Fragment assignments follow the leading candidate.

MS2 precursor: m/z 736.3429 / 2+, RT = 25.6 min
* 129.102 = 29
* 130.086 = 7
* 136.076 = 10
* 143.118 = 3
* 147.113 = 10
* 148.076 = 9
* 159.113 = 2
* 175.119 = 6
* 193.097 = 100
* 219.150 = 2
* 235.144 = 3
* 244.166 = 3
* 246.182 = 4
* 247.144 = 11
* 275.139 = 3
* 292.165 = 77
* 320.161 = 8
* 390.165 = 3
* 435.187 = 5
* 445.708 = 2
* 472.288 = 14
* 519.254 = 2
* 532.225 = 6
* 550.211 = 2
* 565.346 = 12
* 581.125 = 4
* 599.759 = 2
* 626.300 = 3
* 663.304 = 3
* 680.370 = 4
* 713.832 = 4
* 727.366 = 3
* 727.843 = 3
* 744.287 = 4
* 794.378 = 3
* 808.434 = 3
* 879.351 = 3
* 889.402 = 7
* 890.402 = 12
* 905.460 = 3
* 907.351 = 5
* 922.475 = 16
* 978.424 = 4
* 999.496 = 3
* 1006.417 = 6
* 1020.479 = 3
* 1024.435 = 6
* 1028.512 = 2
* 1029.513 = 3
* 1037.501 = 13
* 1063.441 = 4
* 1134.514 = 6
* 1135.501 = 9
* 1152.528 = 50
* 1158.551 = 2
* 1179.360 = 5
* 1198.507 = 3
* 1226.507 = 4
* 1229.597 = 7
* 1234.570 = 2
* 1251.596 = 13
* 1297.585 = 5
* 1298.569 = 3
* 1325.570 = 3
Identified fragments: y1 +K = 147.113; y2 +V = 246.182; y4 +RY = 565.346; y5 +D = 680.370; y6 +Q = 808.434; y7 +N = 922.475; y8 +D = 1037.501; y8²⁺ = 519.254; y9 +D = 1152.528; y10 +V = 1251.596; y10²⁺ = 626.300; b2 +(cam)-YV = 320.161; b3 +D = 435.187; b4 +D = 550.211; b7 +NQD = 907.351; b8 +R = 1063.441; b8²⁺ = 532.225; b9 +Y = 1226.507; b10 +V = 1325.570; y1-H2O = 129.102; y1-NH3 = 130.086; y8-NH3 = 1020.479; y9-H2O = 1134.514; y9-NH3 = 1135.501; y10-NH3 = 1234.570; a1 = 193.097; a2 = 292.165; a7 = 879.351; a9 = 1198.507; a10 = 1297.585; imm. Y = 136.076
Call: (cam)-YVDDNQDRYVK
Probability: 45%
Not ruled out: none of these (55%)
Measured neutral mass: 1470.671 Da

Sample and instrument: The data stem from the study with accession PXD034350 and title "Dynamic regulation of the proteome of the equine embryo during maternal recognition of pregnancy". Origin (species): Equus caballus. The sample: material: embryo (conceptus). Proteins were subjected to digestion with trypsin. Data were collected with HCD fragmentation on Q Exactive HF.